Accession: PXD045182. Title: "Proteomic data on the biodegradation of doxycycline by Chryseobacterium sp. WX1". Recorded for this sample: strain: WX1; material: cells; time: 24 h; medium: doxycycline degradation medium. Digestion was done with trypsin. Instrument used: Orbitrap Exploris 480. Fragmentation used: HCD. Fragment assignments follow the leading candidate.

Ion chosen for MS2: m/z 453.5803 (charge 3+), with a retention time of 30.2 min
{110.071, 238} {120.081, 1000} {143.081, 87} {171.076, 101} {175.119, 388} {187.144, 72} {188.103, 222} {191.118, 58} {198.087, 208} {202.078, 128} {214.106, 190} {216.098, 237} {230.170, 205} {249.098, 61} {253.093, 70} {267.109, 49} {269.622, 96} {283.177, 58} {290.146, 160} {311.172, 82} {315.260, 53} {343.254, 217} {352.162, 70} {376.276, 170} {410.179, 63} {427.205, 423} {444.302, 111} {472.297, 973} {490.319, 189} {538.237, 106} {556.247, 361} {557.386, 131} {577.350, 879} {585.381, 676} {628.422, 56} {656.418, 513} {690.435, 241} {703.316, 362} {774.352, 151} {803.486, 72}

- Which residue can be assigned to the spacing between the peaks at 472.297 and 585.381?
  The spacing comes out at 113.084. That corresponds to leucine or isoleucine (L/I), residue mass 113.084.

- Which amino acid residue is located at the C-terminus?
  Arginine (R).

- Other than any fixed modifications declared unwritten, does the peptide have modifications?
  Yes, it is modified: a TMT 6/10/11-plex tag on the N-terminus.

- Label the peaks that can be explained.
  175.119 -> y1 +R, 290.146 -> y2 +D, 427.205 -> y3 +H, 214.106 -> y3 2+, 556.247 -> y4 +E, 703.316 -> y5 +F, 352.162 -> y5 2+, 774.352 -> y6 +A, 343.254 -> b1 +[TMT6plex]-L, 472.297 -> b2 +E, 585.381 -> b3 +L, 656.418 -> b4 +A, 803.486 -> b5 +F, 410.179 -> y3-NH3, 538.237 -> y4-H2O, 269.622 -> y4-H2O 2+, 315.260 -> a1, 444.302 -> a2, 557.386 -> a3, 628.422 -> a4, 249.098 -> internal-EH-H2O, 253.093 -> internal-HD, 267.109 -> internal-EH, 110.071 -> imm(H), 120.081 -> imm(F), 230.170 -> intact tag

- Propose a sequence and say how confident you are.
  - [TMT6plex]-LELAFEHDR | near certain, 99%